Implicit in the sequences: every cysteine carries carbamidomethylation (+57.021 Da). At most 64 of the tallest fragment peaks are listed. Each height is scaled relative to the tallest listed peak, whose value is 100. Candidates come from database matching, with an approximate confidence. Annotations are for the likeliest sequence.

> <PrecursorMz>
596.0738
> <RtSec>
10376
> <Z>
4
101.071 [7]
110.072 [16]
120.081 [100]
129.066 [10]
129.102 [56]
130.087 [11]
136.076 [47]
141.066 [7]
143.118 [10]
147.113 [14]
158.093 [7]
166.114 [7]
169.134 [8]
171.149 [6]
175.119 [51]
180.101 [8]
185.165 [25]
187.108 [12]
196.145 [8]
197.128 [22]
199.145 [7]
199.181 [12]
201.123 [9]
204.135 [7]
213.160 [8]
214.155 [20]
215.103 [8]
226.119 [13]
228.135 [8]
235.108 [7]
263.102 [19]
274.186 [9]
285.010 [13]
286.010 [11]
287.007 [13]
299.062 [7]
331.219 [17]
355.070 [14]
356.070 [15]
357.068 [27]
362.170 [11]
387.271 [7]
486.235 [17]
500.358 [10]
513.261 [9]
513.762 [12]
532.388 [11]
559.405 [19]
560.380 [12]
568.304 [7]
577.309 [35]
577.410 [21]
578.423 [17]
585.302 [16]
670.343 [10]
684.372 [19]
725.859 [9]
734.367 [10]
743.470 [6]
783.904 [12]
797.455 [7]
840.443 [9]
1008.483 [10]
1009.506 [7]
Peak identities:
175.119 → y1
331.219 → y2
166.114 → y2^2
513.261 → y8^2
577.309 → y9^2
670.343 → y11^2
734.367 → y12^2
783.904 → y13^2
840.443 → y14^2
158.093 → y1-NH3
1008.483 → y8-NH3
568.304 → y9-H2O^2
725.859 → y12-NH3^2
486.235 → b4-H2O
585.302 → b5-H2O
684.372 → b6-H2O
797.455 → b7-H2O
101.071 → a1
214.155 → a2
362.170 → FDV internal
120.081 → immonium F
513.762 → y8^2+i
Hits:
1. QLFDVVIVQADKPSFFTDRR: 0.90
PTMs: none; Theoretical neutral mass: 2380.2539 Da; Backbone bonds with an ion: 8 of 19; Source protein: 5'-nucleotidase domain-containing protein 2 (NT5DC2, Q9H857); Protein positions: 289-308; Order not shown by the fragments: Q1-V6, A10-D11, P13-D18

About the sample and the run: The sample was obtained from Homo sapiens. The sample: strain: HUVEC (primary human umbilical vein endothelial cells); material: endothelial cells; treatment: interleukin 1-beta; extract: cytoplasmic fraction; method: Q Exactive, data-dependent acquisition, label-free. Digestion of the proteins employed trypsin. Fragmentation technique: HCD.